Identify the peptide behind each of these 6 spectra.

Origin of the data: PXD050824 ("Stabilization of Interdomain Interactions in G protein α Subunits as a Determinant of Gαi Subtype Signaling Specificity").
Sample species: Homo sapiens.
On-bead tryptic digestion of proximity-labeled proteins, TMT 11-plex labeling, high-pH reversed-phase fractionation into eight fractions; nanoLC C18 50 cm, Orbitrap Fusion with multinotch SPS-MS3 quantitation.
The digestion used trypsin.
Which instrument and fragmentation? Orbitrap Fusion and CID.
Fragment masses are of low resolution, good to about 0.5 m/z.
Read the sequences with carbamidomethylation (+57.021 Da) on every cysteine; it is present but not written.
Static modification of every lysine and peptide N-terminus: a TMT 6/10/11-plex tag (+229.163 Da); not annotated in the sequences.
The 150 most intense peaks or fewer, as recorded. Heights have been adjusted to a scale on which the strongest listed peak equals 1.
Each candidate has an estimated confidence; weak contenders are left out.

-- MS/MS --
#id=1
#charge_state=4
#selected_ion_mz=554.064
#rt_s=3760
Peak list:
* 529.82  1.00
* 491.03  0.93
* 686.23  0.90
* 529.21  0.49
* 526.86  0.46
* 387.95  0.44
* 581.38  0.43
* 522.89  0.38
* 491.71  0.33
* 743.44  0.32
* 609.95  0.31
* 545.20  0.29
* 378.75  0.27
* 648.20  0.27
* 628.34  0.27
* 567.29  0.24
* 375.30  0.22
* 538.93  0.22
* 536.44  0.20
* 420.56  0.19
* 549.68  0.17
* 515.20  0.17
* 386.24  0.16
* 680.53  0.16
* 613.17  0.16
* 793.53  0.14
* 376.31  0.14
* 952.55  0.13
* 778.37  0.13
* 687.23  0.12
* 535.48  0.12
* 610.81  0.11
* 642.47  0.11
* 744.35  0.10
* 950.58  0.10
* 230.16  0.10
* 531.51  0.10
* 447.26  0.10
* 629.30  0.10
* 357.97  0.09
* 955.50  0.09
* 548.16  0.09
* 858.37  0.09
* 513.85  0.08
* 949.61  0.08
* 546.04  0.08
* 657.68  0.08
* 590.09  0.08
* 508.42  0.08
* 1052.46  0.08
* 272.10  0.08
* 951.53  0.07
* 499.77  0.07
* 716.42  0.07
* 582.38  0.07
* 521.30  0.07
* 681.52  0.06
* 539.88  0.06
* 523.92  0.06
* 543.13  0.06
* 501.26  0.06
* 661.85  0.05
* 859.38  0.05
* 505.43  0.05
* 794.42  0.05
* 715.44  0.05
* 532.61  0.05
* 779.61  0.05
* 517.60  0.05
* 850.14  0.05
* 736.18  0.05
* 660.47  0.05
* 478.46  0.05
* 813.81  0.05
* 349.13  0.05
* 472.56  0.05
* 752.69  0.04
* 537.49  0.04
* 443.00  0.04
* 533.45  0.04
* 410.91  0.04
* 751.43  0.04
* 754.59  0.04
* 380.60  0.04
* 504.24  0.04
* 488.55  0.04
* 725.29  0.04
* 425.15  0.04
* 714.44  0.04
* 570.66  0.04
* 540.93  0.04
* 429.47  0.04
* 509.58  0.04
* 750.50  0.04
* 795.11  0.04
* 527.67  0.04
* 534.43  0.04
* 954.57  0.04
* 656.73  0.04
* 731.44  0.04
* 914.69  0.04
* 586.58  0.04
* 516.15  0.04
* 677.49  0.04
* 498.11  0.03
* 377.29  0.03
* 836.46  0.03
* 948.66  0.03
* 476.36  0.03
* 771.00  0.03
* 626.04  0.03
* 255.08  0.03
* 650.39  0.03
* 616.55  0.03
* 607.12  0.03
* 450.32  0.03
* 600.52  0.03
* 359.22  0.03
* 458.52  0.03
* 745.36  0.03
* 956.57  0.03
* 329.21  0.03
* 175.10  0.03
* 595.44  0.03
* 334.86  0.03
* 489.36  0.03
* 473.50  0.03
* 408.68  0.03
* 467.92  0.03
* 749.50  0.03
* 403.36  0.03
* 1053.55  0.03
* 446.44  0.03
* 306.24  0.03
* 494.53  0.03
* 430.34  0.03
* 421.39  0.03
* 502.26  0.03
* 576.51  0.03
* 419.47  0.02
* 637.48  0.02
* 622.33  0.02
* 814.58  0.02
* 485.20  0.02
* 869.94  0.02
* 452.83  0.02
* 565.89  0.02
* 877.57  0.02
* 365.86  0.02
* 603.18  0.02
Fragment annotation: y1 = 175.10, y2 = 272.10, y3 = 386.24, b7+++ = 491.03, y4 = 515.20, y4 M+1 = 516.15, y9++ = 526.86, precursor-H2O++++ = 549.68, b9+++ = 567.29, b4++ = 581.38, y5 = 628.34, y5 M+1 = 629.30, b11+++ = 648.20, b12+++ = 680.53, y6 = 743.44, y6 M+1 = 744.35, b8++ = 793.53, y7 = 858.37, y7 M+1 = 859.38, y8 = 955.50, y8 M+1 = 956.57, y9 = 1052.46, y9 M+1 = 1053.55
Proposed sequence: KKGCPPDDIENPR
Assignment confidence: almost certain, 99%
Mods: only the fixed ones | Explained intensity: 29% | Cleavages seen: 9 of 12 | Taxon: Homo sapiens | Stretches of unproven order: K1-C4

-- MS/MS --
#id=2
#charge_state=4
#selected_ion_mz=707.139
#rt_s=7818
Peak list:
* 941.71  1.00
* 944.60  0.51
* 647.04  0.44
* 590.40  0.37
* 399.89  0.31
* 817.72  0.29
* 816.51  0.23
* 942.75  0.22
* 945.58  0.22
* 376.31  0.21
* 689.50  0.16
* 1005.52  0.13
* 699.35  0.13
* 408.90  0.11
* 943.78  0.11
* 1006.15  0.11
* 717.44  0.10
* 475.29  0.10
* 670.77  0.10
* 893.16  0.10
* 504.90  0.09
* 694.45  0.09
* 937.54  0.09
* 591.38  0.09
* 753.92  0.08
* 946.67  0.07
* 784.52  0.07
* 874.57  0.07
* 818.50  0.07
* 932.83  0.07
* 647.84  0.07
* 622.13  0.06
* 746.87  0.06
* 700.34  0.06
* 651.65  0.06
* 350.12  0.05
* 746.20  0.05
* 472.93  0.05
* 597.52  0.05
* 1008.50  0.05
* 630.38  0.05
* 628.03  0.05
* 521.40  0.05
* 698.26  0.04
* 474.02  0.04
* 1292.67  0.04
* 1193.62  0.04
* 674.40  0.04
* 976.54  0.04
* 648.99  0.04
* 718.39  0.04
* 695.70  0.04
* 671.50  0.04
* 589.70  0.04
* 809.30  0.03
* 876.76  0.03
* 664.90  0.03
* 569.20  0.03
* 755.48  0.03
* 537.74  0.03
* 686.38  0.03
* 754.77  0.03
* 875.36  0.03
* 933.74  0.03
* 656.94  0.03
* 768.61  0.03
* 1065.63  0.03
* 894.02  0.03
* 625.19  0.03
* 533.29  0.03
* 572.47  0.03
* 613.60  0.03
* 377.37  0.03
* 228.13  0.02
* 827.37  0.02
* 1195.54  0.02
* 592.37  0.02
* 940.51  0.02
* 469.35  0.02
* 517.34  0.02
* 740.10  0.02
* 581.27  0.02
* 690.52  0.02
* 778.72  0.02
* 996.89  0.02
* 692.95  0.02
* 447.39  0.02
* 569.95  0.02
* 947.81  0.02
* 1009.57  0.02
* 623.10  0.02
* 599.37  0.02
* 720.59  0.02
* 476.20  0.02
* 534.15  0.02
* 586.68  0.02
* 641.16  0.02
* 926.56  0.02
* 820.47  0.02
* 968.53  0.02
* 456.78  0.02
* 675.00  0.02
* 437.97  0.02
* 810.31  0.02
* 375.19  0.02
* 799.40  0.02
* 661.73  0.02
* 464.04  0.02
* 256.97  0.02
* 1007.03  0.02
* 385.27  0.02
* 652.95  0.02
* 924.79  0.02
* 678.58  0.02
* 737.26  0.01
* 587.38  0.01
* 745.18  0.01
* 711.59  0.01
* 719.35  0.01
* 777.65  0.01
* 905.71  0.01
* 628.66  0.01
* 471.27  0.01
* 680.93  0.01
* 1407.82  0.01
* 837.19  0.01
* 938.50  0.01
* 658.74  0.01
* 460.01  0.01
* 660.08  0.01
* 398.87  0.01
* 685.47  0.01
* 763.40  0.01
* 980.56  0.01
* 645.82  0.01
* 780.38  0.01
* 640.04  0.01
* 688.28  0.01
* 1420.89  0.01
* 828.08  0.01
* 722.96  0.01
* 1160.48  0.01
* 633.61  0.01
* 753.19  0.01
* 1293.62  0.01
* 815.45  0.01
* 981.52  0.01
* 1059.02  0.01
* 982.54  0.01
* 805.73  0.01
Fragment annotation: y1 = 376.31, y1 M+1 = 377.37, b6++ = 408.90, y2 = 475.29, y2 M+1 = 476.20, b3 = 517.34, y3-H2O = 572.47, y3 = 590.40, y3 M+1 = 591.38, b4 = 630.38, y4-H2O = 671.50, y4 = 689.50, y4 M+1 = 690.52, b5 = 717.44, b5 M+1 = 718.39, b13-H2O++ = 753.92, b6 = 816.51, y6 = 874.57, y15++ = 893.16, y16++ = 941.71, b7 = 944.60, y7 = 945.58, y7 M+1 = 946.67, b17++ = 976.54, y17++ or b18++ = 1005.52
Proposed sequence: ATDLSVQPPSADLEVQAGQVDVK
Assignment confidence: almost certain, 99%
Mods: only the fixed ones | Explained intensity: 44% | Cleavages seen: 12 of 22 | Taxon: Homo sapiens | Stretches of unproven order: A1-D3, P9-Q16, G18-Q19

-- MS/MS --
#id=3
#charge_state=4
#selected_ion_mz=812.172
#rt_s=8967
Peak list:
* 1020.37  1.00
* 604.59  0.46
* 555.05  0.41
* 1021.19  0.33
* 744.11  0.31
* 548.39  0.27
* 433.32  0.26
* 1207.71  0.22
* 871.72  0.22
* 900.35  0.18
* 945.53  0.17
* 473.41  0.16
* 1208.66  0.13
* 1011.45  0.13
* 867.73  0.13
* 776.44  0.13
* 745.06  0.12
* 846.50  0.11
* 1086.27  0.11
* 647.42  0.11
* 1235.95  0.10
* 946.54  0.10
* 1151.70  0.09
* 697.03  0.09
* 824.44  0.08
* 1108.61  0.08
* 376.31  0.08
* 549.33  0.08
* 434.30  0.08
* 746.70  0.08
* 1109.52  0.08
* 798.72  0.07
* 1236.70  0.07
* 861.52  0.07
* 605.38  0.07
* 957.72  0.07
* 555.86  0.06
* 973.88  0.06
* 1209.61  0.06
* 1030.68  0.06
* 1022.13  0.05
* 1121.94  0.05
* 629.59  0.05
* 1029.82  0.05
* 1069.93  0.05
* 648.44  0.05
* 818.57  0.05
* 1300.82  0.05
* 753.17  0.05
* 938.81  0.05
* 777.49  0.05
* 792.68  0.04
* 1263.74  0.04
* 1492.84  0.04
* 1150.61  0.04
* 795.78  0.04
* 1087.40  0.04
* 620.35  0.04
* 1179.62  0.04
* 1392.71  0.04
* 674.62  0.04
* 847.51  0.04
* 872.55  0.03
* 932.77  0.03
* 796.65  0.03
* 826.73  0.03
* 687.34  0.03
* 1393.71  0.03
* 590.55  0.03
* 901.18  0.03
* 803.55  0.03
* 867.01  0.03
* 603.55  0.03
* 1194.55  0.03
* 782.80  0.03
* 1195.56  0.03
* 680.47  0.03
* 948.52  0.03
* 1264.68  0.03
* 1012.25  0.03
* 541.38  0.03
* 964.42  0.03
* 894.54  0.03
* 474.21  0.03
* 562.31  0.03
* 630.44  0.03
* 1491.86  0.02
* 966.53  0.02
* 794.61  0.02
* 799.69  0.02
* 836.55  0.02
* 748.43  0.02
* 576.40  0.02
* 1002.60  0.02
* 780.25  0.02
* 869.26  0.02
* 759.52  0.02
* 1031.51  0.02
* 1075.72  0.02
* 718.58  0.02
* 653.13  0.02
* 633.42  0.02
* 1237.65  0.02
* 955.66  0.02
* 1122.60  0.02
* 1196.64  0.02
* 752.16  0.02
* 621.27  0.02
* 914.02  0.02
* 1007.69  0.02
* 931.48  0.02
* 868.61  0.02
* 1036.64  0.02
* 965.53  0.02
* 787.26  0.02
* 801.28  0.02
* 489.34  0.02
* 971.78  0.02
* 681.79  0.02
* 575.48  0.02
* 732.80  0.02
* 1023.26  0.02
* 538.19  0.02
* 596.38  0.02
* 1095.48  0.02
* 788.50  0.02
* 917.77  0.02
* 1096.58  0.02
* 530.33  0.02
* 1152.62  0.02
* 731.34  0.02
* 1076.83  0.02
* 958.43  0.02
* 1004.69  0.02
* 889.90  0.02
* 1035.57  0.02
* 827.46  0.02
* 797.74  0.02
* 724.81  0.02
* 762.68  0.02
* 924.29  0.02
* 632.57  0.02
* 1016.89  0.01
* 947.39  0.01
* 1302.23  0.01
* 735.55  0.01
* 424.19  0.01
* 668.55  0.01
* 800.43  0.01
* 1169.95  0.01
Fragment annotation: y1 = 376.31, y2 = 433.32, y2 M+1 = 434.30, b2 or b6++ = 473.41, y3 = 548.39, y3 M+1 = 549.33, b7++ = 555.05, b8++ = 604.59, b3 = 620.35, b3 M+1 = 621.27, y4 = 647.42, y4 M+1 = 648.44, y5 = 776.44, y5 M+1 = 777.49, b5 = 846.50, b5 M+1 = 847.51, y13++ = 871.72, b6 = 945.53, b6 M+1 = 946.54, y16++ = 1020.37, y8 = 1075.72, y8 M+1 = 1076.83, b16++ = 1086.27, b7 = 1108.61, b8 = 1207.71, b8 M+1 = 1208.66, b19++ = 1235.95
Proposed sequence: DQFPEVYVPTVFENYIADIEVDGK
Assignment confidence: almost certain, 99%
Mods: only the fixed ones | Explained intensity: 48% | Cleavages seen: 12 of 23 | Taxon: Homo sapiens | Stretches of unproven order: D1-F3, P4-E5, P9-V11, F12-I16, A17-I19

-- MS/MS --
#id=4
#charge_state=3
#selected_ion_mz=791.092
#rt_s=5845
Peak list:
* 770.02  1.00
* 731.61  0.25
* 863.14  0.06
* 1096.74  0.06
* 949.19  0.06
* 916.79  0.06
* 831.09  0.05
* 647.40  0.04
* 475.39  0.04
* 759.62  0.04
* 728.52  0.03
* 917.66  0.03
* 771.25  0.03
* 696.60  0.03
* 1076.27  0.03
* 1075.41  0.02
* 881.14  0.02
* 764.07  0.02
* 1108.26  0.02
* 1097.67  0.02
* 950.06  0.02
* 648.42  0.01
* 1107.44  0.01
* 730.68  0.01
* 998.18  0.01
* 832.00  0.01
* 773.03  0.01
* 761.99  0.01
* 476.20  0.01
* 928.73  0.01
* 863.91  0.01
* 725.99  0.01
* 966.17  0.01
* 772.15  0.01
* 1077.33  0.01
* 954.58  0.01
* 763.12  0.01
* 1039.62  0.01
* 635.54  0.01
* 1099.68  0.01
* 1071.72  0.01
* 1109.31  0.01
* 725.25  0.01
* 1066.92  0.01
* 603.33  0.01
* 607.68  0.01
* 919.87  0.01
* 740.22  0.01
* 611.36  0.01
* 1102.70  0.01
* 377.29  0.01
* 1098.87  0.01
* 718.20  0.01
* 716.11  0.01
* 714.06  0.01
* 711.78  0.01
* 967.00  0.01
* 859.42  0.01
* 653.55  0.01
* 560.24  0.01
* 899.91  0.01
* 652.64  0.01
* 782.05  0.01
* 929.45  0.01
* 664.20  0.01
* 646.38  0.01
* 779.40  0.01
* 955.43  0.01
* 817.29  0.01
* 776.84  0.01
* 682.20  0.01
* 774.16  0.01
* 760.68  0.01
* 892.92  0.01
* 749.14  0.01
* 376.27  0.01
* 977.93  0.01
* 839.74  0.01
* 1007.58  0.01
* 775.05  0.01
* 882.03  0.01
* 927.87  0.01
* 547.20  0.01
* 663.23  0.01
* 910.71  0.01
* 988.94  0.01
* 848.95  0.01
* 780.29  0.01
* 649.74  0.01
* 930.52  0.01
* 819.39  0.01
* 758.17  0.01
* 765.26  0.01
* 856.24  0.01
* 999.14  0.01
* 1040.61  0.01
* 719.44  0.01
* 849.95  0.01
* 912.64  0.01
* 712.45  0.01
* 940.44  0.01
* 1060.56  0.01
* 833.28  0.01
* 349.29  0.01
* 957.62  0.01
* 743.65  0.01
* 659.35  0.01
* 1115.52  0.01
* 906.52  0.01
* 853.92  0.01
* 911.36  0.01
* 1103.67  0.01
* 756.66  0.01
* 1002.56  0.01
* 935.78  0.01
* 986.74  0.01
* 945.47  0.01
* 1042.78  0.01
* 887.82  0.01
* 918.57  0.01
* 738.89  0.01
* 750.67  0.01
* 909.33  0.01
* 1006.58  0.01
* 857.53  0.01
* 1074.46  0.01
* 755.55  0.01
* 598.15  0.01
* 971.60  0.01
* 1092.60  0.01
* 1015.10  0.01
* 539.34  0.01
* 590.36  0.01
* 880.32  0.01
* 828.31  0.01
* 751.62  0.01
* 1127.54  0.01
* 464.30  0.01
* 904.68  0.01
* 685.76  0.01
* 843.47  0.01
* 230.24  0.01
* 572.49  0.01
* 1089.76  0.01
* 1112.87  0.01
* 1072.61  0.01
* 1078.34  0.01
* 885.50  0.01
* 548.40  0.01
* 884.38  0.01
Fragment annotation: y2 = 475.39, y2 M+1 = 476.20, y4 = 647.40, y4 M+1 = 648.42, b9++ = 728.52, b12++ = 863.14, y13++ = 881.14, b14++ = 949.19
Proposed sequence: FSM[Oxidation]PGFKGEGPDGDVK
Assignment confidence: highly likely, 90%
Mods: oxidation on M3 | Explained intensity: 11% | Cleavages seen: 4 of 15 | Taxon: Homo sapiens | Stretches of unproven order: F1-M3, P4-E9, G10-D12, G13-D14, V15-K16

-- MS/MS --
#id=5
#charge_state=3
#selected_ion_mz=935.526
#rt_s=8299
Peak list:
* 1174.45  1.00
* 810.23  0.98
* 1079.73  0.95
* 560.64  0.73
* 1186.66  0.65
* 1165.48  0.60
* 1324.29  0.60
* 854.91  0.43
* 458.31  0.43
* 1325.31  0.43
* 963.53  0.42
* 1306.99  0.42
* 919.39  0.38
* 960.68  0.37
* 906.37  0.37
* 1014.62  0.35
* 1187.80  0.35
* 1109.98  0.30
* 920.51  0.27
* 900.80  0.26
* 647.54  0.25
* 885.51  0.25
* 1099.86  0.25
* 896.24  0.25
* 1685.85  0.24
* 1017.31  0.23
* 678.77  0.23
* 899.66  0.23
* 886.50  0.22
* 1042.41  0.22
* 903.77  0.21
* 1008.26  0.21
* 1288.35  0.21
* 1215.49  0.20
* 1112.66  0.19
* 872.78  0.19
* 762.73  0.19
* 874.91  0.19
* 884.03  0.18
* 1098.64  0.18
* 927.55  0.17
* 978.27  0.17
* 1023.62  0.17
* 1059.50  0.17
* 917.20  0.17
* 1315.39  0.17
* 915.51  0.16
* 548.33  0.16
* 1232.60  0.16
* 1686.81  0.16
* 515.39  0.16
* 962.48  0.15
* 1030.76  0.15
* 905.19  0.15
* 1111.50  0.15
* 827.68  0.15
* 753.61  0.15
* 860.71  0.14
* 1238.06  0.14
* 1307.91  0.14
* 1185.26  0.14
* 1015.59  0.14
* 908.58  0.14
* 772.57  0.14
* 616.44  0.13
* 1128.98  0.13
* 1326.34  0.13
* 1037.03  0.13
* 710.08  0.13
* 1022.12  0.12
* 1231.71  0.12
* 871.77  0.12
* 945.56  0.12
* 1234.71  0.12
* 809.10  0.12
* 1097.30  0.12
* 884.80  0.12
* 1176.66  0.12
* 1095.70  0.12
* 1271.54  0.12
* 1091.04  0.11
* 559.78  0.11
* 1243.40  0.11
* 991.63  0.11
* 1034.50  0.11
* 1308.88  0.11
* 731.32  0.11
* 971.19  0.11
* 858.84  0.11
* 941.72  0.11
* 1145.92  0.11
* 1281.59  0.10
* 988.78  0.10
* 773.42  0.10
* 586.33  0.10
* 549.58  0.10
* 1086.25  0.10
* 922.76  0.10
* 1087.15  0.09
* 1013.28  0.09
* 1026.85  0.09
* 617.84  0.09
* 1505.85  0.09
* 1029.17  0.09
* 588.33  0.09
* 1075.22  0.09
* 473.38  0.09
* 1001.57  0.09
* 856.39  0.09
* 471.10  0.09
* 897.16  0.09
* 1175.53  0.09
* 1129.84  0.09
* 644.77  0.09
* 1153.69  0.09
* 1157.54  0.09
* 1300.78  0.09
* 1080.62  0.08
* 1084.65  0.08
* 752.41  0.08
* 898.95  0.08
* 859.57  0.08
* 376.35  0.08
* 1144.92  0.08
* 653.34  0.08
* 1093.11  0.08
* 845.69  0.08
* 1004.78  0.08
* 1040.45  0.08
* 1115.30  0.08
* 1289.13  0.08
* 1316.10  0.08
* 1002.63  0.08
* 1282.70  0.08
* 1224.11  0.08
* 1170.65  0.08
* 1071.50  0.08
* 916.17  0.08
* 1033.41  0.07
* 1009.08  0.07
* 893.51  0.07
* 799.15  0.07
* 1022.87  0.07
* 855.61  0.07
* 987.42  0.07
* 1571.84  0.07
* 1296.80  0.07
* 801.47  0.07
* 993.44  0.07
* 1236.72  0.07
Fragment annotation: y1 = 376.35, b2 = 458.31, b3 = 515.39, y3 = 548.33, y6++ = 560.64, b4 = 586.33, y4 = 647.54, y10++ = 753.61, y11++ = 810.23, b6 = 885.51, y13++ = 896.24, y14++ = 960.68, b7 = 1014.62, b7 M+1 = 1015.59, y15++ = 1017.31, b15++ = 1022.12, b8 = 1071.50, b16++ = 1079.73, y17++ = 1145.92, b18-H2O++ = 1170.65, y18++ = 1174.45, b9 = 1186.66, b9 M+1 = 1187.80, b19++ = 1215.49, y19++ = 1231.71, y7 = 1234.71, y10 = 1505.85, b14 = 1685.85, b14 M+1 = 1686.81
Proposed sequence: LDGAWLEGDLSLADKDVTAK
Assignment confidence: almost certain, 99%
Mods: only the fixed ones | Explained intensity: 34% | Cleavages seen: 16 of 19 | Taxon: Homo sapiens | Stretches of unproven order: S11-A13, T18-A19

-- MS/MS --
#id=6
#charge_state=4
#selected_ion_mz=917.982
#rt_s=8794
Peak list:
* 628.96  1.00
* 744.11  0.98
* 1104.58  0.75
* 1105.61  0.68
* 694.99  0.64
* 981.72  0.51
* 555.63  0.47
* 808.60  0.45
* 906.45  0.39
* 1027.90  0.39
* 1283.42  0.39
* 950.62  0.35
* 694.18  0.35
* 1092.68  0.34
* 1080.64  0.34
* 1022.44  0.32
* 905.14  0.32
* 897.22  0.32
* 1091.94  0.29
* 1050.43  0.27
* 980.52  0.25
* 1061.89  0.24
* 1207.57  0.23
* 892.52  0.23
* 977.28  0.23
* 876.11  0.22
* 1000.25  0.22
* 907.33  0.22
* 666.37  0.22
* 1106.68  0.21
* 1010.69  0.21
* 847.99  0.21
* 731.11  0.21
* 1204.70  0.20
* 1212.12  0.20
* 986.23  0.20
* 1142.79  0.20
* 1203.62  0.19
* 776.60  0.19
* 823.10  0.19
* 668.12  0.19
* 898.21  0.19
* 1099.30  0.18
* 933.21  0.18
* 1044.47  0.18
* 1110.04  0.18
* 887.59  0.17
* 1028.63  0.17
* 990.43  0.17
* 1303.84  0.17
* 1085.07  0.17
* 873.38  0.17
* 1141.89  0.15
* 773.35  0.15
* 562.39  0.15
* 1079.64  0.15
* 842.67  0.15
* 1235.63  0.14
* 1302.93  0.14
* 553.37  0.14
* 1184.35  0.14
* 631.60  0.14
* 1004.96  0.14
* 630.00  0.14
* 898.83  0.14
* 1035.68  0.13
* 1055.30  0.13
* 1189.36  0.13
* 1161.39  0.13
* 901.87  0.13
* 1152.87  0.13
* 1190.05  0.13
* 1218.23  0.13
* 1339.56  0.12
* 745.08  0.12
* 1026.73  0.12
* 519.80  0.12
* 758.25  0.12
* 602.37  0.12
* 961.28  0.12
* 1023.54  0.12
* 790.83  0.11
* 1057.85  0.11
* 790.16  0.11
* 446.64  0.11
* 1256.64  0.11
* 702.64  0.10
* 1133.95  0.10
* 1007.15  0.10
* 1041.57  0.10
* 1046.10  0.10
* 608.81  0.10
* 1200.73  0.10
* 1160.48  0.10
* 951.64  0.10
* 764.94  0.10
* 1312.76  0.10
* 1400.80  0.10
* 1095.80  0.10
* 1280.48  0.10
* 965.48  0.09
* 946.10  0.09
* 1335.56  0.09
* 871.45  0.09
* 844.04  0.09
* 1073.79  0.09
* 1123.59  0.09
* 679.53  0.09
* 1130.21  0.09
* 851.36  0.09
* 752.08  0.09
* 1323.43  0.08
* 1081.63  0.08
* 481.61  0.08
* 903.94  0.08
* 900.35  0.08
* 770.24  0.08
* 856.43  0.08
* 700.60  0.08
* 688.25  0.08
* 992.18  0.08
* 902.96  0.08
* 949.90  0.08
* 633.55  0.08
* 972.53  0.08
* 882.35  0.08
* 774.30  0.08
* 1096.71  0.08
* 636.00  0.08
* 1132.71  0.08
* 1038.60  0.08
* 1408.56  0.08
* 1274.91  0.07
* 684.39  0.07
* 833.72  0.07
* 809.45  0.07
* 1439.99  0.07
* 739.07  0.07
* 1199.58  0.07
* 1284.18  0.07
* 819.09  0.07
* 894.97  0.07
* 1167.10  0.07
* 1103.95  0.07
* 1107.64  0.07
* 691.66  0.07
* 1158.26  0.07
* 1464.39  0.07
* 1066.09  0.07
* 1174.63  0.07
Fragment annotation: b13++ = 808.60, y8 = 892.52, y20++ = 1027.90, b8 = 1038.60, y10 = 1104.58, y22++ = 1141.89, b21++ = 1184.35, y11 = 1203.62, b10 = 1256.64, b23++ = 1283.42
Proposed sequence: ALQDPNVAAFMVEPIQGEAGVVVPDPGYLMGVR
Assignment confidence: highly likely, 90%
Mods: only the fixed ones | Explained intensity: 11% | Cleavages seen: 8 of 32 | Taxon: Homo sapiens | Stretches of unproven order: A1-A8, A9-F10, V12-E13, P14-V21, P24-D25, P26-R33